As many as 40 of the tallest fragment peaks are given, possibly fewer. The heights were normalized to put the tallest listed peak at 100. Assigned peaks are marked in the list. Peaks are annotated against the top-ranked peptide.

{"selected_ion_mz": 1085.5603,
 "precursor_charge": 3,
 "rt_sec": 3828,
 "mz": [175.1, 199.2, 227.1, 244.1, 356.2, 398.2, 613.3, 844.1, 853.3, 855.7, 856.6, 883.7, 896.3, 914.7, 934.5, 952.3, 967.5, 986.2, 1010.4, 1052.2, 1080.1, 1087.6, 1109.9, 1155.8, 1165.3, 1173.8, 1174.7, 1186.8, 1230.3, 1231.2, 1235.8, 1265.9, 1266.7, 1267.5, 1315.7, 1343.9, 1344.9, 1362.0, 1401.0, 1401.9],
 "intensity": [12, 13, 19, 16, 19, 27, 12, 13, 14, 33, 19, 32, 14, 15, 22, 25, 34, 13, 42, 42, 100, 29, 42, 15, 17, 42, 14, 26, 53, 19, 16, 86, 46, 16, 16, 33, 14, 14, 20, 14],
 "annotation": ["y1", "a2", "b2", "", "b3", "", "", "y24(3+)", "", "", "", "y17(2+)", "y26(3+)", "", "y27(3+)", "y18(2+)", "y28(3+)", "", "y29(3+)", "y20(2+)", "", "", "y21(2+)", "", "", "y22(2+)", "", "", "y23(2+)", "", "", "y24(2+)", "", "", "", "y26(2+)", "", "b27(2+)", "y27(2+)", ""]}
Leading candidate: LLEVNGVALQDAEHHEAVEALRGAGAAVQMR, probability 0.90
Molecular formula: C138H228N44O45S
Theoretical neutral mass: 3253.6626 Da
Mass error: -1.1 ppm
Matched intensity: 54%
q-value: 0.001
Precursor neutral mass: 3253.659 Da
Order not shown by the fragments: G6-V7, A12-E13, H15-A27, V28-M30

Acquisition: The sample was prepared from Mus musculus. Sample details: strain: TX1072 female embryonic stem cell line or derived clone; material: embryonic stem cell nuclear extract; extract: anti-FLAG immunoprecipitation, on-bead digest. Enzyme used for proteolysis: trypsin. The instrument was Orbitrap Fusion, and the fragmentation method was HCD. Expect fragment mass errors of up to 0.5 m/z.